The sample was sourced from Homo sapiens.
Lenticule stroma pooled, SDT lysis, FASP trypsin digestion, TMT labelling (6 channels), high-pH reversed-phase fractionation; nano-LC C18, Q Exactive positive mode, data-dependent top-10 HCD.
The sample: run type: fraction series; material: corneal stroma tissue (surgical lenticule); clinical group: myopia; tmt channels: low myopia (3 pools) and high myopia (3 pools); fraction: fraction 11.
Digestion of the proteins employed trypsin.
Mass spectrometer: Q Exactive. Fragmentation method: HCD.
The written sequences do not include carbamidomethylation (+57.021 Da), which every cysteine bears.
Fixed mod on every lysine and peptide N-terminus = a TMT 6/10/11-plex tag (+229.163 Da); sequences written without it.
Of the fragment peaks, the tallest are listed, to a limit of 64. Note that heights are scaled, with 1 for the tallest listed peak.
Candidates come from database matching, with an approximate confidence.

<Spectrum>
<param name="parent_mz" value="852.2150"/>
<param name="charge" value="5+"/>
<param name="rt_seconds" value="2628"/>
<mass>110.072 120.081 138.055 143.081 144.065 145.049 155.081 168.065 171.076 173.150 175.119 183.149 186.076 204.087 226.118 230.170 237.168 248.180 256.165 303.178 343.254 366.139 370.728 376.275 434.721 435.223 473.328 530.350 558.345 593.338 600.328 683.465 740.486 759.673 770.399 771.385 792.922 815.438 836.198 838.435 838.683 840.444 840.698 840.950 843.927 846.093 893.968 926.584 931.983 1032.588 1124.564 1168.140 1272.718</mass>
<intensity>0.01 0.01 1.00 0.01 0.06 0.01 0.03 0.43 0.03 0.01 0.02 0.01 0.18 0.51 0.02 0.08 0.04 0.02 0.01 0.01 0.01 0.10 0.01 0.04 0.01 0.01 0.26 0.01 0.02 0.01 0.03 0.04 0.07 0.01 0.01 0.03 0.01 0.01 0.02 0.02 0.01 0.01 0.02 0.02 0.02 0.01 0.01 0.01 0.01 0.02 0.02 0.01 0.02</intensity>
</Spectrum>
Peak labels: no ion series assigned
Call: none found